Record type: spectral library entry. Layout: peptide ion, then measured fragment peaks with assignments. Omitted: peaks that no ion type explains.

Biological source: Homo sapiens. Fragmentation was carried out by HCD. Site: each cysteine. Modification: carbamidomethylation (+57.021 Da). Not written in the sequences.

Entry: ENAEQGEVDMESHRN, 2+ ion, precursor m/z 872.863
101.071  12 imm. Q;
102.055  44 a(1);
169.061  9 int GE-H2O;
187.072  9 int GE;
201.087  27 int AE;
226.082  64 b(2)-H2O;
240.096  8 int EQ-H2O;
244.092  72 b(2);
258.108  12 int EQ;
289.161  15 y(2);
297.119  83 b(3)-H2O;
298.104  29 b(3)-NH3;
315.128  64 b(3);
426.160  43 b(4)-H2O;
426.219  25 y(3);
444.170  25 b(4);
496.232  9 y(4)-NH3;
513.253  57 y(4);
642.285  40 y(5);
642.765  9 y(11)-NH3^2;
756.301  9 y(6)-NH3;
773.336  58 y(6);
864.360  11 p-NH3^2;
888.367  60 y(7);
970.394  9 y(8)-NH3;
987.432  47 y(8);
1116.458  32 y(9);
1156.456  14 y(10)-NH3;
1173.487  100 y(10);
1284.513  27 y(11)-NH3;
1301.536  34 y(11)
Confidence: 0.99

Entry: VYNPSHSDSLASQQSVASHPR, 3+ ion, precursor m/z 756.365
101.072  31 imm. Q;
110.072  14 imm. H;
136.076  59 imm. Y;
175.120  19 y(1);
216.099  33 int SQ;
235.145  80 a(2);
263.140  52 b(2);
272.173  48 y(2);
333.687  9 y(6)^2;
409.232  8 y(3);
496.263  52 y(4);
496.752  13 y(9)-NH3^2;
548.780  12 y(10)^2;
550.756  12 b(10)^2;
567.301  100 y(5);
666.371  38 y(6);
753.403  92 y(7);
881.458  54 y(8);
936.953  11 y(18)-H2O^2;
945.956  38 y(18)^2;
959.427  16 a(9);
987.417  11 b(9);
1002.978  11 y(19)^2;
1082.492  14 b(10)-H2O;
1096.550  31 y(10);
1100.509  31 b(10);
1171.533  30 b(11)
Confidence: 0.99

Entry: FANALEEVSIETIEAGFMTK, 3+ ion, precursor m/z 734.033
102.056  25 imm. E;
104.054  22 imm. M;
120.082  100 imm. F;
129.103  32 y(1)-H2O;
130.087  15 y(1)-NH3;
147.113  32 y(1);
173.129  29 int SI-CO;
185.129  14 int AL;
186.088  15 int AN;
187.145  21 int TI-CO;
191.119  28 a(2);
201.124  25 int SI;
215.140  22 int TI;
219.114  23 b(2);
243.135  24 int LE;
248.161  28 y(2);
299.173  10 int NAL;
333.158  13 b(3);
379.202  22 y(3);
404.195  14 b(4);
517.279  12 b(5);
526.271  14 y(4);
583.293  38 y(5);
654.330  46 y(6);
758.341  10 b(7)-NH3;
765.367  12 y(7)-H2O;
775.364  15 b(7);
783.373  69 y(7);
857.410  11 b(8)-NH3;
874.431  11 b(8);
896.461  24 y(8);
943.456  18 b(9)-H2O;
997.505  39 y(9);
1108.537  13 y(10)-H2O;
1126.547  29 y(10)
Confidence: 0.99

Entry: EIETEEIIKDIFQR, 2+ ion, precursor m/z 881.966
175.119  11 y(1);
215.140  9 a(2);
243.135  3 b(2);
372.177  5 b(3);
450.247  8 y(3);
563.331  20 y(4);
581.335  6 y(9)^2;
584.260  6 b(5)-H2O;
678.357  20 y(5);
696.386  19 y(11)^2;
713.300  3 b(6)-H2O;
731.309  13 b(6);
760.900  17 y(12)^2;
806.456  22 y(6);
817.436  3 y(13)^2;
826.389  3 b(7)-H2O;
844.393  8 b(7);
872.963  100 p-H2O^2;
919.540  26 y(7);
957.478  6 b(8);
1032.629  13 y(8);
1161.660  12 y(9);
1200.607  9 b(10);
1290.711  6 y(10);
1391.735  9 y(11);
1520.788  3 y(12)
Confidence: 0.99